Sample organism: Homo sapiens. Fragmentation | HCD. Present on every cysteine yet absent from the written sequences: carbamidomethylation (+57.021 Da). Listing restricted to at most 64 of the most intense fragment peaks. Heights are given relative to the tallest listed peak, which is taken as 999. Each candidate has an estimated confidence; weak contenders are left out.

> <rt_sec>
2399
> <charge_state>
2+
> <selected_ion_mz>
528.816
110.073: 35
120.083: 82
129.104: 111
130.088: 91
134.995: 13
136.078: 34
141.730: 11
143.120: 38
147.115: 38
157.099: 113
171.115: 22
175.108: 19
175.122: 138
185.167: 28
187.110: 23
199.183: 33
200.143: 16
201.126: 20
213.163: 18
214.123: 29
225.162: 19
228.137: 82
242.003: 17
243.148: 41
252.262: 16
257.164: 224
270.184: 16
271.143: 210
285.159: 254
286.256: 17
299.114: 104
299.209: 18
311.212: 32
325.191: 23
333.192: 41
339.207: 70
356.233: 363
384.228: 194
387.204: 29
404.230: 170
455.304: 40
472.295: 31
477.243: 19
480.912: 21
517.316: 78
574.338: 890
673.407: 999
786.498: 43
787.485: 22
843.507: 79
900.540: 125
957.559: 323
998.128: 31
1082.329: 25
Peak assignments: 129.104: a2, 143.120: internal GI-CO, 157.099: b2, 171.115: internal GI, 175.122: y1, 185.167: internal IV-CO, 213.163: internal IV, 214.123: b3, 228.137: internal GGI, 243.148: a4, 270.184: internal GIV, 271.143: b4, 285.159: internal GGGI, 333.192: y3, 356.233: a5, 384.228: b5, 387.204: y4-NH3, 404.230: y4, 517.316: y5, 574.338: y6, 673.407: y7, 786.498: y8, 843.507: y9, 900.540: y10, 957.559: y11
Best candidate: VGGGIVGLASAR, 99%
Molecular formula: C45H81N15O14 | Source protein: L-2-hydroxyglutarate dehydrogenase, mitochondrial (L2HGDH, Q9H9P8) | Protein positions: 54-65 | Protein's organism: Homo sapiens